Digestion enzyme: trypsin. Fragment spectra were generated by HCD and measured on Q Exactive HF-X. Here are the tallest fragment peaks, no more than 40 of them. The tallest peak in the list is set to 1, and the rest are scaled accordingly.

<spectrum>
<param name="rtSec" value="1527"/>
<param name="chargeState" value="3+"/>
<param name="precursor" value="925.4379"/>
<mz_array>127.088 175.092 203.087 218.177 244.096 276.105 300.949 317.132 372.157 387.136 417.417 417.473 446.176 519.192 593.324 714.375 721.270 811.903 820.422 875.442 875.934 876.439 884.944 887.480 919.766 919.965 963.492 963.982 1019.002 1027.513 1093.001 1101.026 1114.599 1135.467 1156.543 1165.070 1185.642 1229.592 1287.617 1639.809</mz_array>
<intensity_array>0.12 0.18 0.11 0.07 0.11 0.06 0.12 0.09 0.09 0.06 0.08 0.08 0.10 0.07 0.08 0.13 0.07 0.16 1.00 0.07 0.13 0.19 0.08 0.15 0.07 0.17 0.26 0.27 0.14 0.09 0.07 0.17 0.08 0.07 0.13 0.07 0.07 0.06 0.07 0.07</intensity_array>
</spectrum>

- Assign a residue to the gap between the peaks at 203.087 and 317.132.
  Gap 114.045: asparagine (N), residue mass 114.043.

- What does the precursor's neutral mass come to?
  Take the m/z, subtract 1.00728, multiply what remains by 3, and you get 2773.292 Da.

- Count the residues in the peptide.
  Its length is 24 residues.

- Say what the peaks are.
  887.480 y7
1114.599 y9
1185.642 y10
593.324 y10++
714.375 y12++
1639.809 y14
820.422 y14++
919.965 y16++
963.492 y17++
1027.513 y18++
1101.026 y19++
1165.070 y20++
1229.592 y21++
203.087 b2
317.132 b3
446.176 b4
721.270 b6
1135.467 b10
811.903 y14-NH3++
875.442 y15-H2O++
875.934 y15-NH3++
1019.002 y18-NH3++
1156.543 y20-NH3++
175.092 a2
919.766 parent-NH3+++
244.096 internal NE
276.105 internal QM(+15.99)
372.157 internal NEQ
519.192 internal NEQM(+15.99)
876.439 y15-NH3++ isotope

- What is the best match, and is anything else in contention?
  AMNEQM(+15.99)QSAQPDNQANINQQQNKK - confident